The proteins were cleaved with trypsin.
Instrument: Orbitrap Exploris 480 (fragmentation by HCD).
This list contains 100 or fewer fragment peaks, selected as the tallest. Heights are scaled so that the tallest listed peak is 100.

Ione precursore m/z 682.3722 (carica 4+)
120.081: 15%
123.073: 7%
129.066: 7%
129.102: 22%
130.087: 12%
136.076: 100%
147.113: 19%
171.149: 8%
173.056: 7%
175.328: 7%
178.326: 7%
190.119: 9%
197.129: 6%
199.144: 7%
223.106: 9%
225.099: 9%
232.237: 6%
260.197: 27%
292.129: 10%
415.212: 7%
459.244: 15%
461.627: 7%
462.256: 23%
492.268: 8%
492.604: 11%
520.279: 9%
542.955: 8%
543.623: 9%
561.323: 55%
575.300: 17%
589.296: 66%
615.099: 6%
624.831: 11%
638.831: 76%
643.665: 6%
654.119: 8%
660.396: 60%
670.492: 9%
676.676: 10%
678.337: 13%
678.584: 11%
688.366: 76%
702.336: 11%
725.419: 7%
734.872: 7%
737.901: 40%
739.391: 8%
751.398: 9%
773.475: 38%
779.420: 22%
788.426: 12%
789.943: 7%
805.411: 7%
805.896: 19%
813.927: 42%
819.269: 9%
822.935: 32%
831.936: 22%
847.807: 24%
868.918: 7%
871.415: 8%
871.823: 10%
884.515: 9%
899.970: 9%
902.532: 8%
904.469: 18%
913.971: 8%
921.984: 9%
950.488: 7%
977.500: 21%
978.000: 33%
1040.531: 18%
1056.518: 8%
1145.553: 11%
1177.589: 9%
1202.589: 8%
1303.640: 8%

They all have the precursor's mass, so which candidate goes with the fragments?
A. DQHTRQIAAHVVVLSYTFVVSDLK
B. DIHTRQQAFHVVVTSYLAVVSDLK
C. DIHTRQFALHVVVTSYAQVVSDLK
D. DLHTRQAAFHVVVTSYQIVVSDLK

D
The b and y ion matches total 6 for A, 7 for B, 6 for C and 17 for D.

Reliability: confident
Peak labels: 120.081 imm(F), 129.102 y1-H2O, 130.087 y1-NH3, 136.076 imm(Y), 147.113 y1, 171.149 internal VV-CO, 199.144 internal VV, 260.197 y2, 292.129 internal YQ, 459.244 b12^3+, 462.256 y4, 492.268 b13^3+, 492.604 b13^3+ isotope, 561.323 y5, 589.296 b10^2+, 638.831 b11^2+, 660.396 y6, 688.366 b12^2+, 737.901 b13^2+, 773.475 y7, 779.420 b14-H2O^2+, 788.426 b14^2+, 822.935 b15-H2O^2+, 831.936 b15^2+, 884.515 y8-NH3, 904.469 b16-H2O^2+, 977.500 b17^2+, 978.000 b17^2+ isotope, 1040.531 b9, 1177.589 b10